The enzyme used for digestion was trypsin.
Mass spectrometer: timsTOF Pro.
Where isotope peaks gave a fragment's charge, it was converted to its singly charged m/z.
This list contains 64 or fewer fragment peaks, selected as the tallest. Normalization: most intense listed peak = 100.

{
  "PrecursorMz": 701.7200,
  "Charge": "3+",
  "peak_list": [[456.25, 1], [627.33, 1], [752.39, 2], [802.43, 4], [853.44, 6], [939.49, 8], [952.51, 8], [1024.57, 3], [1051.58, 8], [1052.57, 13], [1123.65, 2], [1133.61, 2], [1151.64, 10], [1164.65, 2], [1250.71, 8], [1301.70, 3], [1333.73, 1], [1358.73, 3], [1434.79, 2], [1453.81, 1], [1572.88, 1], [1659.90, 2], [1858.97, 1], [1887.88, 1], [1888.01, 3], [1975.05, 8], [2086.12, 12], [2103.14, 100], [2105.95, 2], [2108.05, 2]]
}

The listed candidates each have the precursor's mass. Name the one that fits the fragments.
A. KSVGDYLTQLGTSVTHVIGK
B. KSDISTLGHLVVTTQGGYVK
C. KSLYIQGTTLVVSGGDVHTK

B (KSDISTLGHLVVTTQGGYVK). Matched b and y ions: 3 for A, 15 for B and 2 for C.

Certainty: 0.99
Peak identities:
- y7, 752.39
- b8, 802.43
- y8, 853.44
- b9, 939.49
- y9, 952.51
- a10, 1024.57
- y10, 1051.58
- b10, 1052.57
- a11, 1123.65
- b11, 1151.64
- y11, 1164.65
- b12, 1250.71
- b13-18, 1333.73
- y13, 1358.73
- b14-18, 1434.79
- y14-18, 1453.81
- y15, 1572.88
- y16, 1659.90
- y18, 1888.01
- y19, 1975.05
- p, 2103.14